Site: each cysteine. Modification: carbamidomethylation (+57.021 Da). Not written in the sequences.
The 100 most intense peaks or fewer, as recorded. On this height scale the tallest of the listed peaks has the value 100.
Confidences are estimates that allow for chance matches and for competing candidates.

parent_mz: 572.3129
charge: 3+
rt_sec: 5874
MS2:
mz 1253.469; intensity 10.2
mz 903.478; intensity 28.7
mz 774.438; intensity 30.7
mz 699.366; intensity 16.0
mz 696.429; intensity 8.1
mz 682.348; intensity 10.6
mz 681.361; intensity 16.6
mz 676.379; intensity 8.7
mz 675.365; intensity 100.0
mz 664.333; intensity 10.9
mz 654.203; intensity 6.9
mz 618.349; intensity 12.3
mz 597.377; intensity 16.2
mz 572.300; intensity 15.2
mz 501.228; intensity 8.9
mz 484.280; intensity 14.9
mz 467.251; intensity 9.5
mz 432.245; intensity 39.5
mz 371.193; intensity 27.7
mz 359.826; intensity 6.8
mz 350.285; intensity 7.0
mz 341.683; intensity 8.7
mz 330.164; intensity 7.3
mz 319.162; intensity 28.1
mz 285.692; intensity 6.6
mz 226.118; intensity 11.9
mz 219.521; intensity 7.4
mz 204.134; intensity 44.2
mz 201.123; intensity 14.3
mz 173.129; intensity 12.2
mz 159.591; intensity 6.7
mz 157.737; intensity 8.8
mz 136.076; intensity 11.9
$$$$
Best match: QELLQSLEVGSVLDGK [almost certain]
Chemical formula: C74H127N19O27
Cleavages seen: 10 of 15
Taxon: Bacillus subtilis
Order taken from the database: Q1-L3, Q5-S6, S11-V12, G15-K16
Fragment assignments: 675.365 (y7), 204.134 (y2), 432.245 (y4), 774.438 (y8), 903.478 (y9), 319.162 (y3), 371.193 (b3), 681.361 (b6-18), 699.366 (b6), 484.280 (b4), 201.123 (SL internal), 618.349 (y6), 173.129 (SL-28 internal), 682.348 (b6-17), 467.251 (b4-17), 330.164 (SLE internal)

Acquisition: Species in the dataset: Escherichia coli and Bacillus subtilis subsp. subtilis 6051-HGW. Cell pellets lysed in SDS/DTT buffer at 95 °C, FASP tryptic digestion; 400-800 ng peptides on C18 precolumn and 50 cm PepMap C18 column, 140 min gradient, Q Exactive Plus, MS1 resolution 70,000, data-dependent MS/MS. Recorded for this sample: strain: ATCC 6051; material: cells; medium: Bacillus minimal medium with glucose; treatment: glucose-2-13C labeling; dose: 0% 13C2 glucose (natural abundance). Cleavage enzyme: trypsin. Peptides were fragmented with HCD and the spectra were recorded on Q Exactive Plus.